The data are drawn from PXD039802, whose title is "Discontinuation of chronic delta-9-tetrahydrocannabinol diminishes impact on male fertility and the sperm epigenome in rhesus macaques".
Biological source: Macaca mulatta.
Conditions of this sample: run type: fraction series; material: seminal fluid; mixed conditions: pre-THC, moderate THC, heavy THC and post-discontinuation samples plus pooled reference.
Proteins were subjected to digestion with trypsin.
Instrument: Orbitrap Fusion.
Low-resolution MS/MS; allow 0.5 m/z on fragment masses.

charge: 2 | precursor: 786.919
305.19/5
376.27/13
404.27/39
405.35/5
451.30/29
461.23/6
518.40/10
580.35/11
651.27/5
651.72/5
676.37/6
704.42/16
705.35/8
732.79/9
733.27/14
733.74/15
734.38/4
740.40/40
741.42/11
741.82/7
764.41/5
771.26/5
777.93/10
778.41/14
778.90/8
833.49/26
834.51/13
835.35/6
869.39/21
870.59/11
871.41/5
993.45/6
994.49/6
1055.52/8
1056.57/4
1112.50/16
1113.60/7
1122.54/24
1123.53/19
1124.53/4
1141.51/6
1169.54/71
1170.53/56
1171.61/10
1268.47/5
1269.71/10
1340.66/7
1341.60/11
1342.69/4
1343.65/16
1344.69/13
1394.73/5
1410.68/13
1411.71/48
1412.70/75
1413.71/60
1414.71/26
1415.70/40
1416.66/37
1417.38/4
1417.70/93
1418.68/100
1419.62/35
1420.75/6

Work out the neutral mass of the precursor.
1571.823 Da [(m/z − 1.00728) × 2].

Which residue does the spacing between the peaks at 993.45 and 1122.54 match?
The residue matching the gap of 129.09 is glutamate (E), residue mass 129.04.

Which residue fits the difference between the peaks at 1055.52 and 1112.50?
The spacing comes out at 56.98. That corresponds to glycine (G), residue mass 57.02.

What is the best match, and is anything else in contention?
[TMTpro]-VGGWEC[Carbamidomethyl]EK[TMTpro], probability 99%

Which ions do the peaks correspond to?
376.27	a1+
404.27	b1+
405.35	b1+ iso1
451.30	y1+
461.23	b2+
518.40	b3+
580.35	y2+
676.37	a4+
704.42	b4+
705.35	b4+ iso1
740.40	y3+
741.42	y3+ iso1
777.93	parent-H2O++
833.49	b5+
834.51	b5+ iso1
869.39	y4+
993.45	b6+
1055.52	y5+
1056.57	y5+ iso1
1112.50	y6+
1113.60	y6+ iso1
1122.54	b7+
1123.53	b7+ iso1
1169.54	y7+
1170.53	y7+ iso1

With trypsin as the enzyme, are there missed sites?
Count: 0.